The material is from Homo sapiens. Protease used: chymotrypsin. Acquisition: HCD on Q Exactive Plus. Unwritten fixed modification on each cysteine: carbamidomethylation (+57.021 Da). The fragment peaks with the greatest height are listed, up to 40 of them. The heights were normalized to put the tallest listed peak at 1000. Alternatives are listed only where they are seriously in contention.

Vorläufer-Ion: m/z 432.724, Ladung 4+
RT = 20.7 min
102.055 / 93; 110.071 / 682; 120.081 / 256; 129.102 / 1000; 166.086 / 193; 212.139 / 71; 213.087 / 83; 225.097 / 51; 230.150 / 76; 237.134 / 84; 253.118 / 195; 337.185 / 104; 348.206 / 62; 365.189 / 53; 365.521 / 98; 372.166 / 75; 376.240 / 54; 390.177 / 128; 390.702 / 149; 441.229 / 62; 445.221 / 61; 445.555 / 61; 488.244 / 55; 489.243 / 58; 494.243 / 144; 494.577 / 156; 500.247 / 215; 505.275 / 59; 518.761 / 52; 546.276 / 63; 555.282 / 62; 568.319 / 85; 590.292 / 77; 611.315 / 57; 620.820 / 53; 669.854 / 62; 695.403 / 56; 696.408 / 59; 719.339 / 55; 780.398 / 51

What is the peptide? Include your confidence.
TKPRGKEPDETVHSF, 0.99

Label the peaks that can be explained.
* 110.071 = imm H
* 120.081 = imm F
* 500.247 = y(13) 3+
* 253.118 = y(2)
* 166.086 = y(1)
* 390.177 = y(3)
* 337.185 = b(9) 3+
* 102.055 = imm E
* 568.319 = int PRGKE
* 237.134 = int VH
* 213.087 = int PD
* 590.292 = y(5)
* 230.150 = b(2)
* 372.166 = y(3)-H2O
* 212.139 = b(2)-H2O
* 669.854 = b(12) 2+
* 505.275 = b(9) 2+
* 489.243 = y(4)
* 611.315 = b(11)-H2O 2+
* 719.339 = y(6)
* 225.097 = int HS